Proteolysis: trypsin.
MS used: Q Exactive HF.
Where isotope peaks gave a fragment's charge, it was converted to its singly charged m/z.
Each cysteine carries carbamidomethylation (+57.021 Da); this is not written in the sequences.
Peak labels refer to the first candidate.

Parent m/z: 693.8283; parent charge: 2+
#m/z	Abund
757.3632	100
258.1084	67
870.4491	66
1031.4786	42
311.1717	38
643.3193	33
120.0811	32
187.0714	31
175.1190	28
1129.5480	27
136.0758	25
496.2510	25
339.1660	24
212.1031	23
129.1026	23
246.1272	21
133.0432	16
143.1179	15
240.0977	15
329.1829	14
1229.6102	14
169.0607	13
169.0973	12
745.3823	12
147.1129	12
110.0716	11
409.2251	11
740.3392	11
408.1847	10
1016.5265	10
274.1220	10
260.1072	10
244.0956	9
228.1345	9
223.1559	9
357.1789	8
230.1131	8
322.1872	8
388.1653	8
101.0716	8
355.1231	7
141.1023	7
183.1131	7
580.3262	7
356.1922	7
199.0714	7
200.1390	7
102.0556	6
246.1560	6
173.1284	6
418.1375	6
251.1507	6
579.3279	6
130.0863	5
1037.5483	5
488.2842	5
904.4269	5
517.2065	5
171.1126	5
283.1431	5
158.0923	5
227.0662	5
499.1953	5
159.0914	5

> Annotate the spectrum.
175.1190  y1 +R
322.1872  y2 +F
496.2510  y4 +SS
643.3193  y5 +F
757.3632  y6 +N
870.4491  y7 +I
1129.5480  y9 +VC
187.0714  b2 +EG
258.1084  b3 +A
357.1789  b4 +V
517.2065  b5 +C
158.0923  y1-NH3
740.3392  y6-NH3
169.0607  b2-H2O
240.0977  b3-H2O
339.1660  b4-H2O
499.1953  b5-H2O
102.0556  a1
230.1131  a3
329.1829  a4
143.1179  internal-AV-CO
171.1126  internal-AV
200.1390  internal-IN-CO
228.1345  internal-IN
246.1272  internal-CI-CO
260.1072  internal-VC
274.1220  internal-CI
388.1653  internal-CIN
120.0811  imm F
133.0432  imm C(cam)

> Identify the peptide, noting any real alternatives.
EGAVCINFSSFR
Est. probability: 99%

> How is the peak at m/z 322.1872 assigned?
It is y2 at m/z 322.1872: the last 2 residues (FR), charge 1+.

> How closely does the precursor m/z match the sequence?
The error is +1.6 ppm relative to the theoretical m/z of 693.8272.

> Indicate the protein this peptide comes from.
Methylenetetrahydrofolate dehydrogenase [NAD(+)] (BJF96_g7792, A0A2J8FJA1), residues 270 to 281.

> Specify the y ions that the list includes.
y1, y2, y4, y5, y6, y7 and y9.